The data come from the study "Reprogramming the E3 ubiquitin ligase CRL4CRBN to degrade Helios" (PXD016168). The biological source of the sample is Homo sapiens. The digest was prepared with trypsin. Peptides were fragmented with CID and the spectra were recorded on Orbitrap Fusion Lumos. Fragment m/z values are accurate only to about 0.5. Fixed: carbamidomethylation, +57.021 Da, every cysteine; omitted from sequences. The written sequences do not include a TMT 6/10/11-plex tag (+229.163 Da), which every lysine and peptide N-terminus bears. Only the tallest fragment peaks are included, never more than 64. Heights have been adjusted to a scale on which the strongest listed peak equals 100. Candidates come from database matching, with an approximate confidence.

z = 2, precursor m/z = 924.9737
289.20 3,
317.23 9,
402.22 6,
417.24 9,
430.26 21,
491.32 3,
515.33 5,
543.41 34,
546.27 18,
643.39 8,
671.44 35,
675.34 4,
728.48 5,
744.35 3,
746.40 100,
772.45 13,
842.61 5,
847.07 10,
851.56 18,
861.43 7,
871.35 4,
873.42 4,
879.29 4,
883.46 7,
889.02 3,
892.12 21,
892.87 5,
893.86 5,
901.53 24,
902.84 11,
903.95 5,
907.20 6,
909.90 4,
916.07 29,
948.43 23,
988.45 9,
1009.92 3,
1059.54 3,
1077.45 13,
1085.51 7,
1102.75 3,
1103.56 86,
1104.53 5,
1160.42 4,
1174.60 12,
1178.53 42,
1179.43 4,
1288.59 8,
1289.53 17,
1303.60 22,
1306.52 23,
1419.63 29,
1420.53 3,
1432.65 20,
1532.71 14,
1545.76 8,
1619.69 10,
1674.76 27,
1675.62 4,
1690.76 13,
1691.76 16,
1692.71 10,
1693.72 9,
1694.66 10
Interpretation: SLLQTESDAEELER, 0.99
Modified residues: only the fixed ones; Molecular formula: C74[13C]4H130N19[15N]O31; Theoretical neutral mass: 1847.9315 Da; Error: +0.7 ppm; Matched intensity: 80%; Bonds covered: 13 of 13; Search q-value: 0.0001; Source protein: Centriolin (CNTRL, Q7Z7A1); Residues: 1469-1482; Observed mass: 1847.933 Da
Assignments:
289.20 3 <a1>,
317.23 9 <b1>,
402.22 6 <a2>,
417.24 9 <y3>,
430.26 21 <b2>,
491.32 3 <none>,
515.33 5 <a3>,
543.41 34 <b3>,
546.27 18 <y4>,
643.39 8 <a4>,
671.44 35 <b4>,
675.34 4 <y5>,
728.48 5 <y6-H2O>,
744.35 3 <a5>,
746.40 100 <y6>,
772.45 13 <b5>,
842.61 5 <none>,
847.07 10 <none>,
851.56 18 <none>,
861.43 7 <y7>,
871.35 4 <none>,
873.42 4 <a6>,
879.29 4 <none>,
883.46 7 <b6-H2O>,
889.02 3 <none>,
892.12 21 <none>,
892.87 5 <none>,
893.86 5 <none>,
901.53 24 <b6>,
902.84 11 <none>,
903.95 5 <none>,
907.20 6 <none>,
909.90 4 <none>,
916.07 29 <prec-H2O^2+>,
948.43 23 <y8>,
988.45 9 <b7>,
1009.92 3 <none>,
1059.54 3 <y9-H2O>,
1077.45 13 <y9>,
1085.51 7 <b8-H2O>,
1102.75 3 <none>,
1103.56 86 <b8>,
1104.53 5 <b8 isotope>,
1160.42 4 <y10-H2O>,
1174.60 12 <b9>,
1178.53 42 <y10>,
1179.43 4 <y10 isotope>,
1288.59 8 <y11-H2O>,
1289.53 17 <y11-NH3>,
1303.60 22 <b10>,
1306.52 23 <y11>,
1419.63 29 <y12>,
1420.53 3 <y12 isotope>,
1432.65 20 <b11>,
1532.71 14 <y13>,
1545.76 8 <b12>,
1619.69 10 <none>,
1674.76 27 <b13>,
1675.62 4 <b13 isotope>,
1690.76 13 <none>,
1691.76 16 <none>,
1692.71 10 <none>,
1693.72 9 <none>,
1694.66 10 <none>